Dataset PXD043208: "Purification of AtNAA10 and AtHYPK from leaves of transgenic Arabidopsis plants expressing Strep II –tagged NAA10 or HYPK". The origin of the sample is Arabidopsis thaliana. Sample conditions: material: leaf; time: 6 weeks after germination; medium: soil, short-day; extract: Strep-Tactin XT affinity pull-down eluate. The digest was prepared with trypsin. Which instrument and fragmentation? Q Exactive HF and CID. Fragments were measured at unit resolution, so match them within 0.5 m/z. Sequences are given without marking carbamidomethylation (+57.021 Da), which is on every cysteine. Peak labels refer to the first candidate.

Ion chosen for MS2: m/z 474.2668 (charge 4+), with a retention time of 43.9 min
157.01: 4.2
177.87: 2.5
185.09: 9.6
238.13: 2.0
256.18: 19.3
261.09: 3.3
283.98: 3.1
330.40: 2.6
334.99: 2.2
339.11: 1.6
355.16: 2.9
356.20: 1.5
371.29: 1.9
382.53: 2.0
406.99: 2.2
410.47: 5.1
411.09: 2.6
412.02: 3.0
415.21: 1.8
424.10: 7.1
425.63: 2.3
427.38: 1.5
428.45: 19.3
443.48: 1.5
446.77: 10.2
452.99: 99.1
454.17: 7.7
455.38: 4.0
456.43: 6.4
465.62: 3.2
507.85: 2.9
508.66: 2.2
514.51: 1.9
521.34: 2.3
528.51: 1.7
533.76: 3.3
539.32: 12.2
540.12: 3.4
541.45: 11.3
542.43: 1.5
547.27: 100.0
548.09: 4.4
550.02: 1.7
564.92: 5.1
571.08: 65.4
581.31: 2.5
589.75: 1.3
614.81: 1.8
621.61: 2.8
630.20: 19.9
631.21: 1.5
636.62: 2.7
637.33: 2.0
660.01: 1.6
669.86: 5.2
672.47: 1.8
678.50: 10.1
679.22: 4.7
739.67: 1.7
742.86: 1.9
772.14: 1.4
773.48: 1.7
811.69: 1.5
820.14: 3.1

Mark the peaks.
185.09 -> b2, 238.13 -> b3-H2O, 256.18 -> b3, 446.77 -> y12-H2O+++, 452.99 -> y12+++, 521.34 -> b6-H2O, 539.32 -> b6, 547.27 -> y15+++, 571.08 -> y16+++, 581.31 -> y10++, 630.20 -> y11++, 678.50 -> y12++, 820.14 -> y15++

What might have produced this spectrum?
{"SPAPGEPPFIKVGDKVQK": "secure"}

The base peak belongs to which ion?
Assignment for m/z 547.27: y15+++, i.e. the last 15 residues (PGEPPFIKVGDKVQK), charge 3+.

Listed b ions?
b2, b3 and b6.